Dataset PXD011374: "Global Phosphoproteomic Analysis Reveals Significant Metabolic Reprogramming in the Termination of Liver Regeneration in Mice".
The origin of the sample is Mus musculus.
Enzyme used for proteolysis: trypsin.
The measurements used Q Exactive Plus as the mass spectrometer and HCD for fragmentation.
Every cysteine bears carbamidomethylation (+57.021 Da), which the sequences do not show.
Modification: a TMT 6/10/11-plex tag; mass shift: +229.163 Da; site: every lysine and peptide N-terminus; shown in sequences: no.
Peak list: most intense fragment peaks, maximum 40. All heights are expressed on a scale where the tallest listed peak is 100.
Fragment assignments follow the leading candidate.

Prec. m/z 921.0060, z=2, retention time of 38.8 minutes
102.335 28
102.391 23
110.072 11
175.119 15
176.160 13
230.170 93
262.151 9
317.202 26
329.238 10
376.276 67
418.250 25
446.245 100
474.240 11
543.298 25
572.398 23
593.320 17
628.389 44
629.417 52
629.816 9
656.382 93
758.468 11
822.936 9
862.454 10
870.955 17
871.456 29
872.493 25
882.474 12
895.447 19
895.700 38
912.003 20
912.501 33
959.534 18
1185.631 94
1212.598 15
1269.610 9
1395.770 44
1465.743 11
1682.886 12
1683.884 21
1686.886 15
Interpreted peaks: y1 376.276, y3 572.398, y4 629.417, y5 758.468, y6 872.493, y7 959.534, y9 1185.631, y9^2+ 593.320, y11 1395.770, b1 317.202, b2 446.245, b3 543.298, b4 656.382, b6 882.474, b9 1212.598, b10 1269.610, b12 1465.743, a2 418.250, a4 628.389, precursor-H2O^2+ 912.003, precursor-NH3^2+ 912.501, whole tag 230.170
Putative peptide: SEPIPESNEGPVK (confidence 99%)
Modified residues: only the fixed ones; Elemental formula: C75[13C]8H135N17[15N]2O27; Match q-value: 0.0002; Organism: Mus musculus; Order not shown by the fragments: P5-E6, P11-V12